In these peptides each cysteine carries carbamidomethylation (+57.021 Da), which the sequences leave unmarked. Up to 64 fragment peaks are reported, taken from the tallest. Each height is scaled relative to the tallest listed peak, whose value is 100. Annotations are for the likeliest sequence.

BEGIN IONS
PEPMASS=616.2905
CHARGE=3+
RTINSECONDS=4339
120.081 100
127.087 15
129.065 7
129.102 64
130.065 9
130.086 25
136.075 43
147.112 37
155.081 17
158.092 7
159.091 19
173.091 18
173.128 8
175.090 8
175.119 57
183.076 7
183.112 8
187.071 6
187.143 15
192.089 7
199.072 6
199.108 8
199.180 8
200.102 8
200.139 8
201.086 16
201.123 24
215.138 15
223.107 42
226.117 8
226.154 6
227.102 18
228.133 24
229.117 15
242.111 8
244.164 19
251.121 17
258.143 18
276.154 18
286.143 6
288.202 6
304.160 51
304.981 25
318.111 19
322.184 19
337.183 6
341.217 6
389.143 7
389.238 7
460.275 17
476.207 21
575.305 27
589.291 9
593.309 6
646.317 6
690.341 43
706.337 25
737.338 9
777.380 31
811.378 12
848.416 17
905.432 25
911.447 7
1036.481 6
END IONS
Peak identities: 127.09 [a2+]; 129.10 [y1-H2O+]; 130.09 [y1-NH3+]; 147.11 [y1+]; 155.08 [b2+]; 200.10 [internal GAA]; 242.11 [b3+]; 258.14 [y2-H2O+]; 276.15 [y2+]; 318.11 [internal EMG]; 337.18 [b4-H2O+]; 389.24 [y3+]; 460.28 [y4+]; 575.31 [y5+]; 593.31 [b6-H2O+]; 706.34 [y6+]; 777.38 [y7+]; 848.42 [y8+]; 905.43 [y9+]; 1036.48 [y10+]
Interpretation: GPSIQQAEMGAAMDALEK
Est. probability: 0.99
PTMs: none | Molecular formula: C76H127N21O28S2 | Theoretical neutral mass: 1845.8601 Da | Precursor mass error: -5.6 ppm | Explained intensity: 34% | Bond coverage: 12 of 17 | Order taken from the database: G1-P2, I4-E8

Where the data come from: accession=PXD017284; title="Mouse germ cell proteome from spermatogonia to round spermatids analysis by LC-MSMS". Source organism: Mus musculus. For digestion, trypsin was used. Mass spectrometer: Q Exactive HF. Fragmentation method: HCD.